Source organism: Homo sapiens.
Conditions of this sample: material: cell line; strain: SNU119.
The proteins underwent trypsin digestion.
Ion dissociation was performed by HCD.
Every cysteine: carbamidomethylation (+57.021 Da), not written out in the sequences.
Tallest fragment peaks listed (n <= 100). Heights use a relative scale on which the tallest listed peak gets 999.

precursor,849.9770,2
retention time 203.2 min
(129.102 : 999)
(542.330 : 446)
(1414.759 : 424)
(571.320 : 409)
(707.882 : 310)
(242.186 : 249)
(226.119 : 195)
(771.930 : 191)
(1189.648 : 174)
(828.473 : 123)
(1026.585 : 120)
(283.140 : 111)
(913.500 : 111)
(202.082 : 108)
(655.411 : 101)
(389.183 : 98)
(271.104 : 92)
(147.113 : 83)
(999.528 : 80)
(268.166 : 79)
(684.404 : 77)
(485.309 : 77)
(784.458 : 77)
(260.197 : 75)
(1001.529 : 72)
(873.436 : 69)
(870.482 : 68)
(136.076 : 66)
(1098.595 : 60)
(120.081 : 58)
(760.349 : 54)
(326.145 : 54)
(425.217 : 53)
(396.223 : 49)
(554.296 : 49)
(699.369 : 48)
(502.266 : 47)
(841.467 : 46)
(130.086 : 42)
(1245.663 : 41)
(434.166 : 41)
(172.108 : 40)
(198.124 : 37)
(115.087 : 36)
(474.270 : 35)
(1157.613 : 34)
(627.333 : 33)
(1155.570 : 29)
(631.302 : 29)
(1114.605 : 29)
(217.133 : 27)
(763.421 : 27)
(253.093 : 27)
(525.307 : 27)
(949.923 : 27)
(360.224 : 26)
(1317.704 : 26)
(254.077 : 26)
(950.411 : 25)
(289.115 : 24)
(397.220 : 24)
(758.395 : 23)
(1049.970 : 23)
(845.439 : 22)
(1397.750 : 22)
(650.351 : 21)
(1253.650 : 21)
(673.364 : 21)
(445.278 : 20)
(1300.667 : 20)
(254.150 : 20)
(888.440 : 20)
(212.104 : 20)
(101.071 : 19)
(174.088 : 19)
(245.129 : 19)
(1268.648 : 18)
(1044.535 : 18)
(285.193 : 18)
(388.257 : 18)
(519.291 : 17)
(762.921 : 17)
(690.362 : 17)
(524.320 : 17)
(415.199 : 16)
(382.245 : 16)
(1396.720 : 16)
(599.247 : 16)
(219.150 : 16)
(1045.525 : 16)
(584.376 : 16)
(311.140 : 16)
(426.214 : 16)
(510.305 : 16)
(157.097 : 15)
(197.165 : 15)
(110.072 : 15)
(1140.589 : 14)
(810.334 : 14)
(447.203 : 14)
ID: (carb)-LKPQYLEELPGQLK
Est. probability: 99%
Modified residues: carbamylation on the N-terminus; Formula: C78H127N19O23; Theoretical neutral mass: 1697.9352 Da; Error: +2.5 ppm; Intensity explained: 65%; Backbone bonds with an ion: 13 of 13; Taxon: Homo sapiens; Observed mass: 1697.939 Da
Peak annotations:
| m/z | ion |
|---|---|
| 147.113 | y1 |
| 260.197 | y2 |
| 388.257 | y3 |
| 445.278 | y4 |
| 542.330 | y5 |
| 655.411 | y6 |
| 784.458 | y7 |
| 913.500 | y8 |
| 1026.585 | y9 |
| 1189.648 | y10 |
| 1317.704 | y11 |
| 1414.759 | y12 |
| 707.882 | y12²⁺ |
| 771.930 | y13²⁺ |
| 157.097 | b1 |
| 285.193 | b2 |
| 382.245 | b3 |
| 510.305 | b4 |
| 673.364 | b5 |
| 1044.535 | b8 |
| 1157.613 | b9 |
| 130.086 | y1-NH3 |
| 242.186 | y2-H2O |
| 525.307 | y5-NH3 |
| 650.351 | y11-H2O²⁺ |
| 699.369 | y12-NH3²⁺ |
| 762.921 | y13-H2O²⁺ |
| 763.421 | y13-NH3²⁺ |
| 268.166 | b2-NH3 |
| 1140.589 | b9-NH3 |
| 129.102 | a1 |
| 841.467 | p-NH3²⁺ |
| 198.124 | int PQ-CO |
| 226.119 | int PQ |
| 283.140 | int PGQ |
| 389.183 | int PQY |
| 396.223 | int LPGQ |
| 502.266 | int PQYL |
| 760.349 | int PQYLEE |
| 101.071 | Imm-Q |
| 136.076 | Imm-Y |